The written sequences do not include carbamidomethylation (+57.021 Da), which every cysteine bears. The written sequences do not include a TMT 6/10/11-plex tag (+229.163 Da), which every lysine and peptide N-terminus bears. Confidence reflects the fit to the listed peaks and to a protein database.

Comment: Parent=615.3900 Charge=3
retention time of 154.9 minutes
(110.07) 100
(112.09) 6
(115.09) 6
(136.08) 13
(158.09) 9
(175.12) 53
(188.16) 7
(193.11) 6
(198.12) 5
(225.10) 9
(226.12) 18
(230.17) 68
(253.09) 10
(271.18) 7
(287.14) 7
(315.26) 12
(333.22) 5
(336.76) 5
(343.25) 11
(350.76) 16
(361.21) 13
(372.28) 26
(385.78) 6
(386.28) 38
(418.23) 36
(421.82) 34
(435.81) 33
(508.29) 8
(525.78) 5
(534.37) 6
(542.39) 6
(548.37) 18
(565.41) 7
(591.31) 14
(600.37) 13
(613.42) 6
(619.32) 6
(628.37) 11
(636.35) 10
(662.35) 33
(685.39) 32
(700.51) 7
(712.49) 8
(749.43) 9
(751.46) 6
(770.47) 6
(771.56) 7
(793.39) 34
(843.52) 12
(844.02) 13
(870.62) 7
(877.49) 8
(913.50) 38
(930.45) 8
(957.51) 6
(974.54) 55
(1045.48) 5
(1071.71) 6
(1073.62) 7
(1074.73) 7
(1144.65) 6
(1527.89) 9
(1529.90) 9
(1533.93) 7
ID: IKAVPQLQGYLR
Estimated confidence: 99%
Formula: C80[13C]8H148N20[15N]2O20
Monoisotopic mass: 1843.1449 Da
Backbone bonds with an ion: 9 of 11
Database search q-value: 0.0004
Protein: Large ribosomal subunit protein eL6 (Rpl6, P47911)
Residues: 269-280
Measured neutral mass: 1843.148 Da
Residues whose order the peaks leave open: G9-L11
Peak identities: 112.09 = imm R-NH3, 136.08 = imm Y, 158.09 = y1-NH3, 175.12 = y1, 230.17 = intact tag, 271.18 = y2-NH3, 315.26 = a1, 343.25 = b1, 350.76 = b2^2+, 386.28 = b3^2+, 435.81 = b4^2+, 508.29 = y4, 548.37 = b6^2+, 619.32 = y5-NH3, 636.35 = y5, 700.51 = b2, 749.43 = y6, 751.46 = y11^2+, 770.47 = b10-NH3^2+, 870.62 = b4, 877.49 = y7, 974.54 = y8, 1144.65 = y10
Probable second peptide in the scan: MGPLGLDHMASSIER (3+), giving 418.23 = b2, 591.31 = y5, 628.37 = b4, 662.35 = y6, 685.39 = b5, 793.39 = y7, 913.50 = b7, 930.45 = y8, 1045.48 = y9

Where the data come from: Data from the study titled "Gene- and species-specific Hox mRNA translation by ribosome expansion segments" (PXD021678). Sampled organism(s): Mus musculus. The sample: strain: C3H/10T1/2; material: cell lysate; extract: 4xS1m aptamer RNA pulldown, RNase A eluate. The digest was prepared with trypsin. The measurements used LTQ Orbitrap Elite as the mass spectrometer and HCD for fragmentation.